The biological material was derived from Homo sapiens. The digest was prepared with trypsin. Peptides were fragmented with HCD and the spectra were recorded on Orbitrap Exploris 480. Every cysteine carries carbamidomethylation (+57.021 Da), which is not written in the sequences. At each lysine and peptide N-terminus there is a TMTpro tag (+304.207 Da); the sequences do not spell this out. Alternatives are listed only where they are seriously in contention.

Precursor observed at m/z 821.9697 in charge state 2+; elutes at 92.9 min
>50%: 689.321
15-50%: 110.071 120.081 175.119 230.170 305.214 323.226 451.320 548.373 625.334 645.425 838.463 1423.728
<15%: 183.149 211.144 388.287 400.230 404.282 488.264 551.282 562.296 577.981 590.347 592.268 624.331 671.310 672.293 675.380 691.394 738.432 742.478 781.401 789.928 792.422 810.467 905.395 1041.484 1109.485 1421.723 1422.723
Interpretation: MDLQIGTEK
Match confidence: 0.90
Elemental formula: C59[13C]14H125N13[15N]4O22S
Calculated monoisotopic mass: 1641.9257 Da
Precursor error: -0.5 ppm
Share of listed intensity explained: 12%
Cleavages seen: 4 of 8
Source protein: Zinc finger protein 638 (ZNF638, Q14966)
Residues: 1322-1330
Peak identities:
305.214: intact tag
451.320: y1
551.282: b2
738.432: y4
792.422: b4